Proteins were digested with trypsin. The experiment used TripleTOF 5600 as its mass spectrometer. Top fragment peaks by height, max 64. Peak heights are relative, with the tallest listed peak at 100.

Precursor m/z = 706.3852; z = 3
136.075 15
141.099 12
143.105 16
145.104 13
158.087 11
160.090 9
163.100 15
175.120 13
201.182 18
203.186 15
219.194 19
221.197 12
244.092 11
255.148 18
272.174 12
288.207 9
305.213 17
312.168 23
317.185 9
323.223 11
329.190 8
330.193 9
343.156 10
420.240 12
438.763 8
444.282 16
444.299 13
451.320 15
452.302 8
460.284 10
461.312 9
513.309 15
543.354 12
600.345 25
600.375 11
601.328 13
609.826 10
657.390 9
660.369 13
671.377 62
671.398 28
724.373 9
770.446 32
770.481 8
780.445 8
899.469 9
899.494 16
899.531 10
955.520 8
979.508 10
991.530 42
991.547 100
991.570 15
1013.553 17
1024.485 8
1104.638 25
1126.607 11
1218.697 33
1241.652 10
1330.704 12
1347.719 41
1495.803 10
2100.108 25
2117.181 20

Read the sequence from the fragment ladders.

Precursor m/z 706.3852, charge 3+, neutral mass 2116.134 Da.

For the y series, read from the C-terminus and start from water plus a proton (19.018):
y1 175.120: +156.102 = R
y2 272.174: +97.054 = P
y3 329.190: +57.016 = G
y5 513.309: +184.119 = maybe A + L/I; order not shown
y6 600.345: +87.036 = S
y7 671.377: +71.032 = A
y8 770.446: +99.069 = V
y9 899.494: +129.048 = E
y10 1013.553: +114.059 = N
y12 1241.652: +228.099 = maybe D + L/I, or E + V, or M + P, or N + N; order not shown
Step from the last y ion to MH+: 875.49 = unidentified residues

With a proton (1.007) as the starting point, the b ladder from the N-terminus reads:
b1 461.312: +460.305 = R with the terminal +304.21
b? 991.547: +530.235 = unidentified residues
b? 1104.638: +113.091 = L/I
b? 1218.697: +114.059 = N

b 461.312 plus y 1241.652 differs from the neutral mass plus two protons by 415.18 = unidentified residues
b 991.547 plus y 1241.652 differs from the neutral mass plus two protons by 115.05 = D

Partial sequence: [+304.2054]-R{415.18}DLNEVAS{184.119}GPR. Read L as L or I.

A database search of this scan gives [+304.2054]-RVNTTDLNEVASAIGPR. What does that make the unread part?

- VNTT: calculated 415.207, observed 415.18
- AI: calculated 184.121, observed 184.119
Whole peptide: calculated 2116.154 Da, measured 2116.134.

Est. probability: 99%
Assignments:
- y1, 175.120
- y2, 272.174
- y3, 329.190
- y5, 513.309
- y6, 600.345
- y7, 671.377
- y8, 770.446
- y9, 899.494
- y10, 1013.553
- y11, 1126.607
- y12, 1241.652
- b1, 461.312
- b5++, 438.763
- b6, 991.547
- b7, 1104.638
- b8, 1218.697
- b9, 1347.719
- y2-NH3, 255.148
- y3-NH3, 312.168
- b2-NH3, 543.354
- b3-NH3, 657.390
- b8-NH3++, 601.328
- b9-NH3, 1330.704
- internal NE, 244.092
- tag ion, 305.213